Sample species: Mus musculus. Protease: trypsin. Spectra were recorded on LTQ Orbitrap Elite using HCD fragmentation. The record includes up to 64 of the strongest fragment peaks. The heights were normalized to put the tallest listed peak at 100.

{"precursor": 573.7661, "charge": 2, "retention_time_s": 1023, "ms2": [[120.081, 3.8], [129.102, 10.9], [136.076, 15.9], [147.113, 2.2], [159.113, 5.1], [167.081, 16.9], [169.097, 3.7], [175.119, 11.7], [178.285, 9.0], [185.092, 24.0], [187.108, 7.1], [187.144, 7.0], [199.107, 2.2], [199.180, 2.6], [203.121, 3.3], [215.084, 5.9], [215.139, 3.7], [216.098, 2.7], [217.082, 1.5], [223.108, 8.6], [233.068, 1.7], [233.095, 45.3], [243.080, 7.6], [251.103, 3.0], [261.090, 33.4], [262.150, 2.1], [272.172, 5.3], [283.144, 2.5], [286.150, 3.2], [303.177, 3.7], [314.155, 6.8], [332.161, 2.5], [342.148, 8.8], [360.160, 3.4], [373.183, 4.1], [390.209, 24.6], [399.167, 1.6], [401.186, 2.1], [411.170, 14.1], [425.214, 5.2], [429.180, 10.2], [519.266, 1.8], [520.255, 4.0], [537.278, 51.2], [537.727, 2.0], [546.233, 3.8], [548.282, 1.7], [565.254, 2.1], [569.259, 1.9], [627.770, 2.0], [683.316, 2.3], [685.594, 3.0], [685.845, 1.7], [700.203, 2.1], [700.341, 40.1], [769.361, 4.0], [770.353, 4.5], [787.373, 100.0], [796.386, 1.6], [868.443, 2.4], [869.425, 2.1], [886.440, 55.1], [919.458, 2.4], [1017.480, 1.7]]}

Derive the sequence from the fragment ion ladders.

With a charge of 2+, the precursor at m/z 573.7661 amounts to 1145.518 Da as a neutral molecule.

y series, read from the C-terminus, starting from water plus a proton (19.018):
y1 175.119: +156.101 = R
y2 303.177: +128.058 = Q
y3 390.209: +87.032 = S
y4 537.278: +147.069 = F
y5 700.341: +163.063 = Y
y6 787.373: +87.032 = S
y7 886.440: +99.067 = V
y8 1017.480: +131.040 = M
From: last y ion; to: whole peptide (MH+); difference: 129.04 = E

b series | from N-terminus | start H+ (1.007):
b2 261.090: +260.083 = possibly E + M
b3 360.160: +99.070 = V

matched_peptide = EMVSYFSQR; calculated_mass = 1145.518 Da.

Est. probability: 99%
Assigned peaks:
mz,ion
175.119,y1
303.177,y2
390.209,y3
537.278,y4
700.341,y5
787.373,y6
886.440,y7
1017.480,y8
261.090,b2
360.160,b3
286.150,y2-NH3
373.183,y3-NH3
519.266,y4-H2O
520.255,y4-NH3
683.316,y5-NH3
769.361,y6-H2O
770.353,y6-NH3
243.080,b2-H2O
342.148,b3-H2O
429.180,b4-H2O
233.095,a2
332.161,a3
565.254,parent-NH3++
159.113,internal VS-CO
169.097,internal VS-H2O
187.108,internal VS
216.098,internal SQ
223.108,internal SY-CO
251.103,internal SY
120.081,immonium F
136.076,immonium Y